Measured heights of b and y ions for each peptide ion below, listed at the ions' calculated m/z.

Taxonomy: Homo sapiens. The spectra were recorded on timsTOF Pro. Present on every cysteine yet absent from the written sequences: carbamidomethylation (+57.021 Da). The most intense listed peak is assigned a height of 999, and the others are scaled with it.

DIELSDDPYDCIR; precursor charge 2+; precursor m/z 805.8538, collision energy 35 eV
229.118 -> I=302 b2
358.161 -> I=999 b3
471.245 -> I=355 b4
558.277 -> I=334 b5
563.261 -> I=473 y4
673.304 -> I=330 b6
726.324 -> I=298 y5
788.331 -> I=428 b7
823.377 -> I=265 y6
885.384 -> I=277 b8
938.404 -> I=330 y7
1048.447 -> I=232 b9
1053.431 -> I=269 y8
1140.463 -> I=424 y9
1163.474 -> I=200 b10
1253.547 -> I=220 y10
1382.589 -> I=106 y11

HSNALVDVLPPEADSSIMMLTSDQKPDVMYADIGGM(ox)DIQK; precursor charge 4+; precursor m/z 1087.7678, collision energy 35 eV
410.178 -> I=480 b4
418.717 -> I=818 b8 2+
613.790 -> I=999 y11 2+
707.339 -> I=156 y6
737.358 -> I=376 b7
764.361 -> I=824 y7
773.381 -> I=454 b15 2+
836.426 -> I=383 b8
898.932 -> I=726 y16 2+
949.510 -> I=448 b9
992.472 -> I=610 y9
1111.545 -> I=117 b21 2+
1212.575 -> I=428 b23 2+

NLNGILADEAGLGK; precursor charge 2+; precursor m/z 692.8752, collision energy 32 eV
399.199 -> I=296 b4
574.320 -> I=584 y6
625.367 -> I=74 b6
696.404 -> I=740 b7
760.384 -> I=999 y8
873.468 -> I=496 y9
986.552 -> I=333 y10
1157.616 -> I=178 y12

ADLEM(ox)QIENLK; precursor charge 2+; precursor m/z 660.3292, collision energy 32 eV
260.197 -> I=565 y2
300.155 -> I=645 b3
374.240 -> I=848 y3
429.198 -> I=137 b4
503.282 -> I=999 y4
576.233 -> I=254 b5
616.366 -> I=476 y5
704.292 -> I=476 b6
744.425 -> I=811 y6
817.376 -> I=165 b7
891.460 -> I=438 y7
946.419 -> I=561 b8
1020.503 -> I=471 y8
1133.587 -> I=104 y9
1173.546 -> I=250 b10

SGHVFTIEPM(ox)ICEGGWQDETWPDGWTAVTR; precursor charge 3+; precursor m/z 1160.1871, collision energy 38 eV
282.120 -> I=999 b3
446.272 -> I=462 y4
528.257 -> I=454 b5
547.320 -> I=689 y5
629.304 -> I=560 b6
831.381 -> I=454 y14 2+
871.431 -> I=257 b8
968.484 -> I=136 b9
973.432 -> I=620 b17 2+
1002.500 -> I=522 y9
1095.467 -> I=764 b19 2+
1228.603 -> I=424 b11

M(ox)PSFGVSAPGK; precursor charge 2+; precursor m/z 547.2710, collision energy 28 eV
245.095 -> I=525 b2
301.187 -> I=641 y3
332.127 -> I=606 b3
372.224 -> I=843 y4
459.256 -> I=450 y5
479.196 -> I=318 b4
558.325 -> I=676 y6
615.346 -> I=785 y7
635.286 -> I=439 b6
722.318 -> I=450 b7
762.414 -> I=999 y8
793.355 -> I=133 b8
849.446 -> I=710 y9
946.499 -> I=751 y10
947.429 -> I=485 b10

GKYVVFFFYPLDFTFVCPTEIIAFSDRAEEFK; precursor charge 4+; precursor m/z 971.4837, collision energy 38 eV
423.224 -> I=704 y3
448.255 -> I=684 b4
547.324 -> I=89 b5
694.392 -> I=310 b6
738.882 -> I=999 b12 2+
812.416 -> I=280 b13 2+
841.461 -> I=409 b7
862.940 -> I=418 b14 2+
876.944 -> I=364 y15 2+
936.474 -> I=413 b15 2+
956.959 -> I=379 y16 2+
1006.493 -> I=409 y17 2+
1080.027 -> I=428 y18 2+
1130.551 -> I=576 y19 2+
1151.592 -> I=251 b9
1261.599 -> I=285 y21 2+

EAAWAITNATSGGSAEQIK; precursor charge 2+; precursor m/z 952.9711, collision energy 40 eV
260.197 -> I=750 y2
272.124 -> I=123 b3
388.255 -> I=999 y3
458.203 -> I=266 b4
517.298 -> I=168 y4
529.241 -> I=456 b5
588.335 -> I=207 y5
642.325 -> I=564 b6
675.367 -> I=379 y6
732.389 -> I=315 y7
743.372 -> I=333 b7
789.410 -> I=449 y8
857.415 -> I=196 b8
876.442 -> I=386 y9
928.452 -> I=417 b9
977.490 -> I=648 y10
1029.500 -> I=105 b10
1048.527 -> I=224 y11
1162.570 -> I=343 y12
1263.618 -> I=238 y13
1317.607 -> I=109 b14
1376.702 -> I=315 y14
1447.739 -> I=266 y15

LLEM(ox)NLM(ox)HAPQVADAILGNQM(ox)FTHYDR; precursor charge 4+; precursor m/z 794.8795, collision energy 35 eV
227.175 -> I=488 b2
290.146 -> I=410 y2
295.638 -> I=461 y4 2+
356.218 -> I=333 b3
453.209 -> I=519 y3
503.253 -> I=364 b4
507.741 -> I=999 b8 2+
543.260 -> I=472 b9 2+
557.243 -> I=631 y8 2+
590.268 -> I=399 y4
614.264 -> I=298 y9 2+
617.296 -> I=197 b5
642.775 -> I=263 y10 2+
655.815 -> I=182 b11 2+
691.316 -> I=426 y5
699.317 -> I=863 y11 2+
705.349 -> I=457 b12 2+
730.380 -> I=325 b6
740.868 -> I=554 b13 2+
755.859 -> I=767 y12 2+
791.378 -> I=472 y13 2+
798.381 -> I=461 b14 2+
833.900 -> I=256 b15 2+
838.384 -> I=186 y6
848.891 -> I=608 y14 2+
877.416 -> I=89 b7
884.410 -> I=426 y15 2+
890.442 -> I=213 b16 2+
933.944 -> I=244 y16 2+
946.984 -> I=472 b17 2+
985.420 -> I=279 y7
997.973 -> I=256 y17 2+
1014.475 -> I=337 b8
1032.516 -> I=225 b19 2+
1046.500 -> I=407 y18 2+
1082.018 -> I=256 y19 2+
1085.512 -> I=275 b9
1096.546 -> I=194 b20 2+
1150.547 -> I=213 y20 2+
1227.521 -> I=116 y9
1243.597 -> I=283 b22 2+
1284.543 -> I=205 y10
1310.623 -> I=213 b11
1397.627 -> I=163 y11

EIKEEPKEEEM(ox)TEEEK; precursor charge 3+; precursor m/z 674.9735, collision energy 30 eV
534.241 -> I=427 y4
629.314 -> I=666 b5
635.288 -> I=623 y5
762.325 -> I=529 y12 2+
826.846 -> I=777 y13 2+
890.893 -> I=999 y14 2+

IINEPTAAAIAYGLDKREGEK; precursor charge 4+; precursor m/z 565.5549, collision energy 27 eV
470.261 -> I=445 b4
597.809 -> I=432 y10 2+
618.321 -> I=196 y5
633.328 -> I=999 y11 2+
668.361 -> I=397 b6
739.398 -> I=209 b7
746.416 -> I=284 y6
796.426 -> I=371 y15 2+
810.436 -> I=515 b8
846.949 -> I=510 y16 2+
881.473 -> I=209 b9
895.476 -> I=227 y17 2+
994.557 -> I=196 b10

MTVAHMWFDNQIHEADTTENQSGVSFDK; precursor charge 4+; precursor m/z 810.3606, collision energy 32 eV
502.728 -> I=215 b8 2+
595.309 -> I=844 y5
656.804 -> I=612 y12 2+
681.292 -> I=999 b11 2+
882.887 -> I=86 y16 2+
1003.458 -> I=758 y18 2+
1312.602 -> I=534 y12

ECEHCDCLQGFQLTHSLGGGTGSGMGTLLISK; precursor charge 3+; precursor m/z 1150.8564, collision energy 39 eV
234.145 -> I=768 y2
347.229 -> I=903 y3
556.182 -> I=817 b4
731.466 -> I=403 y7
831.240 -> I=442 b6
1063.582 -> I=999 y11
1104.354 -> I=500 b8

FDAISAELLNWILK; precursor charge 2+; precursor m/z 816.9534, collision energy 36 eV
263.103 -> I=709 b2
334.140 -> I=999 b3
447.224 -> I=595 b4
534.256 -> I=450 b5
559.360 -> I=458 y4
673.403 -> I=259 y5
1028.614 -> I=450 y8
1186.683 -> I=656 y10